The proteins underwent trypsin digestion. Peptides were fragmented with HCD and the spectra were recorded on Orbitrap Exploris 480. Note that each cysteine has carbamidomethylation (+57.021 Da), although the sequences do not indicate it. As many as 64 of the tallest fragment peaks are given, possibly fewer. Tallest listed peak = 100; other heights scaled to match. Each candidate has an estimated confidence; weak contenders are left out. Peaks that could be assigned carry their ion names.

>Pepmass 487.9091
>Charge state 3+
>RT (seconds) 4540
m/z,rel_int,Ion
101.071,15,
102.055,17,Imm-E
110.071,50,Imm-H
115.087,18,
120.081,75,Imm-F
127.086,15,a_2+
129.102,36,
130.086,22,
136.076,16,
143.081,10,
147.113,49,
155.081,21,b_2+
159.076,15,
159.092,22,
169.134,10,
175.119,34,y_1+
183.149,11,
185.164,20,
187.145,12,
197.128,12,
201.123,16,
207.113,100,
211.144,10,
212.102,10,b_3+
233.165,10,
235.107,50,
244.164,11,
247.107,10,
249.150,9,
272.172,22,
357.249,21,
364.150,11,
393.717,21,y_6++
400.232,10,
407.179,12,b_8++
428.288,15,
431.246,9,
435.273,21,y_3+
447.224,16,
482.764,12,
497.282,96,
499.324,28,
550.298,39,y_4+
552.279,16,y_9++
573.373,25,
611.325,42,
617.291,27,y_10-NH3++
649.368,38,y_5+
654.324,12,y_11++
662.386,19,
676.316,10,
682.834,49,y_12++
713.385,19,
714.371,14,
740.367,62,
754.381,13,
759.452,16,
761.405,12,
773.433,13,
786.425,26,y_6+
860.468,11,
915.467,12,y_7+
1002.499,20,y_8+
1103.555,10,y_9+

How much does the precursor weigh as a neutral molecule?
Mass (neutral) 1460.705 Da, computed as (m/z − 1.00728) × 3.

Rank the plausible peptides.
PGGFTSEHVDFLR
Probability: 99%
Other possibilities: -

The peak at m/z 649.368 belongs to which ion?
m/z 649.368 is due to y_5+, that is, the last 5 residues (VDFLR), charge 1+.

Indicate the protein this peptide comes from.
Adenylate/guanylate cyclase (cyaA11, Q1MBD7, Rhizobium johnstonii), residues 163 to 175 (other genes whose proteins hold it: 9).

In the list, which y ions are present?
y1, y3, y4, y5, y6, y7, y8, y9, y11 and y12.

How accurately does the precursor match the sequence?
The error is +0.4 ppm, given a calculated m/z of 487.9089.